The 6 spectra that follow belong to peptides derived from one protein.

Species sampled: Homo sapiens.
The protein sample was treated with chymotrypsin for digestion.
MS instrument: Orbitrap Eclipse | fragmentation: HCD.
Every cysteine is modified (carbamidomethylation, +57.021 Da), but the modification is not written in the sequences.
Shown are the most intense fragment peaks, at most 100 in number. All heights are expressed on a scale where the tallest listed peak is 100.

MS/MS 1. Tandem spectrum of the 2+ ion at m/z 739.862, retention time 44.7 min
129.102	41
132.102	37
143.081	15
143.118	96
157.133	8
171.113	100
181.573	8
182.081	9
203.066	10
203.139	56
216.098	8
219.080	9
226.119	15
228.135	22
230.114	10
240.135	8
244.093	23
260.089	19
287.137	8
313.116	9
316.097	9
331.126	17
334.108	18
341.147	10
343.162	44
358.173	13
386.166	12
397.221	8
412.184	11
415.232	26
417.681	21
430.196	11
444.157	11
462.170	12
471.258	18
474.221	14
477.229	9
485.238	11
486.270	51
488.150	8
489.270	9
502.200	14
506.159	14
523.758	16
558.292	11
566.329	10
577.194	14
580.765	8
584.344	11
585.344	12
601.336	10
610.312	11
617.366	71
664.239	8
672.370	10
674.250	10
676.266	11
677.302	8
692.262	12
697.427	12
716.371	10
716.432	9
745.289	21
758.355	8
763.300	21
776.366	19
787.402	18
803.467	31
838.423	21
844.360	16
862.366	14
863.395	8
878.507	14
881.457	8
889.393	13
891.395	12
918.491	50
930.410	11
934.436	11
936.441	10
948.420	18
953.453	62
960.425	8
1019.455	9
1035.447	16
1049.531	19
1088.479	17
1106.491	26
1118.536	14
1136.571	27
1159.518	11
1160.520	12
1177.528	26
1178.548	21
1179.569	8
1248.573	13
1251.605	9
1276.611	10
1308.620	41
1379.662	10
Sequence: VAGDSMDSVKQSAAL, secure, 99%
Peaks accounted for:
y1: 132.102
int(AA): 143.081
a2: 143.118
b2: 171.113
int(DS): 203.066
y2: 203.139
int(QS): 216.098
int(SM): 219.080
b3: 228.135
int(SAA): 230.114
int(AGD): 244.093
int(GDS): 260.089
int(QSA): 287.137
int(DSM-H2O): 316.097
int(AGDS): 331.126
int(DSM): 334.108
b4: 343.162
int(QSAA): 358.173
b5-H2O: 412.184
int(KQSA): 415.232
b5: 430.196
y5-H2O: 471.258
y5: 489.270
y6: 617.366
b7: 676.266
y7: 716.432
b8-H2O: 745.289
b8: 763.300
y8: 803.467
b9-H2O: 844.360
b9: 862.366
y9: 918.491
y10: 1049.531
b11: 1118.536
y11: 1136.571
y12: 1251.605
b13: 1276.611
y13: 1308.620
y14: 1379.662

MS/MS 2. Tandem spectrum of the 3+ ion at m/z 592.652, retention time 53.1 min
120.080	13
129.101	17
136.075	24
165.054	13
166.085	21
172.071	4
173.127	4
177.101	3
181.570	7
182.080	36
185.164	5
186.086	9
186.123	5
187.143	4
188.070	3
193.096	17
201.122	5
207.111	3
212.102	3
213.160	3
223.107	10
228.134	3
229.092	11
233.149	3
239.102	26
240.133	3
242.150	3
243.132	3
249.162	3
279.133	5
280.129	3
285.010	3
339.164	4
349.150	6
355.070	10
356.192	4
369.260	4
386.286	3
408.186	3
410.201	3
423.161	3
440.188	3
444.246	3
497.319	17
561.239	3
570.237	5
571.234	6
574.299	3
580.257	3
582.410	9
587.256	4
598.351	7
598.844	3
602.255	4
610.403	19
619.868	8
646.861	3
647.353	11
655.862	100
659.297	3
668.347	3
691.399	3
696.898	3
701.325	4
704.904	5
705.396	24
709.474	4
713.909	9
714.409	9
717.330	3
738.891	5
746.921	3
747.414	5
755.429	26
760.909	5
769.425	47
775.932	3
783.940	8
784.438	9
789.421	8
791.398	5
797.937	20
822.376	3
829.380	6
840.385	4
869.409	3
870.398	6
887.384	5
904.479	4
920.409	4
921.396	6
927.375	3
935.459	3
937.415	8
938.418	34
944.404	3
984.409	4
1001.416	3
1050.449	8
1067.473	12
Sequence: RVLQIVTNRDDVQGY, secure, 99%
Peaks accounted for:
b2-NH3++: 120.080
Y immonium: 136.075
int(VT-CO): 173.127
y1: 182.080
int(VL-CO): 185.164
int(QG): 186.086
int(VT): 201.122
int(VL): 213.160
int(VQ): 228.134
y2: 239.102
int(LQ): 242.150
b4++: 249.162
y3-H2O: 349.150
b3: 369.260
b4: 497.319
a5: 582.410
b10++: 598.351
b5: 610.403
b11-H2O++: 646.861
b11-NH3++: 647.353
b11++: 655.862
b12++: 705.396
b6: 709.474
b13-NH3++: 760.909
b13++: 769.425
b14-NH3++: 789.421
b14++: 797.937
y9-NH3: 1050.449
y9: 1067.473

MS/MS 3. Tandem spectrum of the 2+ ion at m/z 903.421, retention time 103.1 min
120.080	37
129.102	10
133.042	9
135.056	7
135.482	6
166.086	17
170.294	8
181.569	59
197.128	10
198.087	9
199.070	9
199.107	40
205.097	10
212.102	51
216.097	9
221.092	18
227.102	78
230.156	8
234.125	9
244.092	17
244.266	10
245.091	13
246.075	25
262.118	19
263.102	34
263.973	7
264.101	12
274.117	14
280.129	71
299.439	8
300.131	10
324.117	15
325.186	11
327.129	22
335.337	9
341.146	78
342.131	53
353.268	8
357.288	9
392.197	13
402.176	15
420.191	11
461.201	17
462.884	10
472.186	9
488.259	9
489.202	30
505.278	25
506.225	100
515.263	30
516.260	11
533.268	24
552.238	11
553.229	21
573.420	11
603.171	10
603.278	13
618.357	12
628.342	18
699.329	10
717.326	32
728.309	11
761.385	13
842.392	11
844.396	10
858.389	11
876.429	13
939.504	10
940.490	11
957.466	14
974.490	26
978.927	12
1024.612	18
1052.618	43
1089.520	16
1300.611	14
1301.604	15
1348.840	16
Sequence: GFGSALLDNVDPNPENF, secure, 99%
Peaks accounted for:
F immonium: 120.080
y1: 166.086
int(GSA-H2O): 198.087
b2: 205.097
int(GSA): 216.097
a3: 234.125
b3: 262.118
y2-NH3: 263.102
y2: 280.129
int(DPN): 327.129
int(NPE): 341.146
b5-H2O: 402.176
b5: 420.191
y4-NH3: 489.202
a6: 505.278
y4: 506.225
b6-H2O: 515.263
b6: 533.268
int(PNPEN): 552.238
b7-H2O: 628.342
y6: 717.326
b8: 761.385
b9-NH3: 858.389
b10-NH3: 957.466
b10: 974.490
b11: 1089.520
b13: 1300.611
b13 M+1: 1301.604

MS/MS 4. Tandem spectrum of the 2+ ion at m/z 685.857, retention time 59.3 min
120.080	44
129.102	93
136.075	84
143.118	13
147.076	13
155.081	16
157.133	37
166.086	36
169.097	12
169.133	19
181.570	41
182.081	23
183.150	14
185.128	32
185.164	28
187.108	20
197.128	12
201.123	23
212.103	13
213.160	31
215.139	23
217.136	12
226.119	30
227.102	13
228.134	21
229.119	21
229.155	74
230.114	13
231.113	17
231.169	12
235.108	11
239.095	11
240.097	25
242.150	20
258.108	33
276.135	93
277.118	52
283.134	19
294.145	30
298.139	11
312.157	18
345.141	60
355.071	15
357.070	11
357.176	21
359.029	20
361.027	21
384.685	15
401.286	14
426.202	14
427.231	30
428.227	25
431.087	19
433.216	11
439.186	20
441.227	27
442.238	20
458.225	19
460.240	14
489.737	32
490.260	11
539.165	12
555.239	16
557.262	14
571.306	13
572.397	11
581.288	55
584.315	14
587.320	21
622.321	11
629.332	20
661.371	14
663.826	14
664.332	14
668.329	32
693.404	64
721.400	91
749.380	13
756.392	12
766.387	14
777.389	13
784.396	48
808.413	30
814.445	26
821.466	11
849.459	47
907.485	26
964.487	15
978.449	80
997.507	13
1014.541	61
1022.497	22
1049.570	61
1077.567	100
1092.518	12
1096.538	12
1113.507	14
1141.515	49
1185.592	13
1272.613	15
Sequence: IAGDPRSSPPVQF, secure, 99%
Peaks accounted for:
F immonium: 120.080
a2: 157.133
y1: 166.086
b2: 185.128
b3: 242.150
y2-H2O: 276.135
y2-NH3: 277.118
y2: 294.145
b4: 357.176
int(PRSS): 428.227
b9++: 441.227
y5: 587.320
b8-H2O: 766.387
b8: 784.396
y9-NH3: 997.507
y9: 1014.541
a11: 1049.570
b11: 1077.567

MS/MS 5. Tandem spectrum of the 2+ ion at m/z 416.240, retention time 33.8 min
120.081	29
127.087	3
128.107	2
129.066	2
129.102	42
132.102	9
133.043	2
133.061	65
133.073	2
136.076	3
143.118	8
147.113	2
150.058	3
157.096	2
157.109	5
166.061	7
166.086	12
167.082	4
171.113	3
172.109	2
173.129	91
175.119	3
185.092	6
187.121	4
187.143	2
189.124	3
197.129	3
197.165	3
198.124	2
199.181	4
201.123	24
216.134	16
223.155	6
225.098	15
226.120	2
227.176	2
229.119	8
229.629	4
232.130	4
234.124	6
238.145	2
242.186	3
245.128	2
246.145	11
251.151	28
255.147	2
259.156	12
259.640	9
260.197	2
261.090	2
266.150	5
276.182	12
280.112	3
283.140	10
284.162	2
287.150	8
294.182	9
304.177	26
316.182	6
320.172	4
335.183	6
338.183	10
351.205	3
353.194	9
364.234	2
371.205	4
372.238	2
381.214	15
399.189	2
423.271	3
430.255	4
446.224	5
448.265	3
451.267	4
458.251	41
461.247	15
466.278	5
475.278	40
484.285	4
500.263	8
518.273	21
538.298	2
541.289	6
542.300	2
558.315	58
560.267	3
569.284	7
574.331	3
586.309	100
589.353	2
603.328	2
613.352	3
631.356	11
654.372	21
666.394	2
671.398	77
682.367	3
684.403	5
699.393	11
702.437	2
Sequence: SLLHSKF, probable, 95%
Peaks accounted for:
F immonium: 120.081
y1: 166.086
a2: 173.129
b2: 201.123
y4++: 259.640
y2: 294.182
y5++: 316.182
int(LHS-H2O): 320.172
int(HSK-H2O): 335.183
int(LHS): 338.183
int(HSK): 353.194
int(LLH): 364.234
y3: 381.214
a4: 423.271
b4: 451.267
int(LHSK): 466.278
y4-H2O: 500.263
y4: 518.273
b5: 538.298
y5-H2O: 613.352
y5: 631.356
b6: 666.394

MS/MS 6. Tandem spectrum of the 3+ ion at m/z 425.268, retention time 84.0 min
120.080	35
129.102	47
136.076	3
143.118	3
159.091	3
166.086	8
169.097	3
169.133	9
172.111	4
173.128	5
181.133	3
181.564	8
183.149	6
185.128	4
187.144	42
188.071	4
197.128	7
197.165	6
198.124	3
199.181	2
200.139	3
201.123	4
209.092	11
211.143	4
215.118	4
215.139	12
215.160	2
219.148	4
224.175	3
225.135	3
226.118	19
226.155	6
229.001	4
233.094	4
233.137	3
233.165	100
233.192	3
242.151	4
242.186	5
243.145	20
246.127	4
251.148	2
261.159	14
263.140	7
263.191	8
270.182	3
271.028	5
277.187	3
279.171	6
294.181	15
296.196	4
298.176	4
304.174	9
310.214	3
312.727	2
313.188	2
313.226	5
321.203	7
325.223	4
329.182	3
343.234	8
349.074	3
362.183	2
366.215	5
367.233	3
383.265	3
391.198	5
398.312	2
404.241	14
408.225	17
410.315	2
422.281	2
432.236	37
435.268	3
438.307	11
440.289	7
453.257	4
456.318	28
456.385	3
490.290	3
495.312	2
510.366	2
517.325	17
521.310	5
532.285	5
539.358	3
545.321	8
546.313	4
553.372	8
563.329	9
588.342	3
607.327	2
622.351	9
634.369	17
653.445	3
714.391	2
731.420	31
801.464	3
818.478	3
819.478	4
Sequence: TLKLPVTINKF, secure, 99%
Peaks accounted for:
F immonium: 120.080
y1: 166.086
a2: 187.144
b2-H2O: 197.128
b2: 215.139
y4++: 261.159
b5++: 277.187
y2: 294.181
int(PVT): 298.176
int(LPV): 310.214
b3-H2O: 325.223
int(TIN): 329.182
b3: 343.234
y3-NH3: 391.198
y3: 408.225
b4-H2O: 438.307
b4: 456.318
y4: 521.310
b5: 553.372
y5: 622.351
y7: 818.478

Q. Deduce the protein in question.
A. AP-2 complex subunit alpha-1 (AP2A1, O95782).

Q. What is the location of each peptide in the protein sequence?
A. VAGDSMDSVKQSAAL (156-170), RVLQIVTNRDDVQGY (464-478), IAGDPRSSPPVQF (511-523), SLLHSKF (524-530), TLKLPVTINKF (854-864), GFGSALLDNVDPNPENF (910-926).

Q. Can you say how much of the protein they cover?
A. That is 78 of 977 residues, so 8%.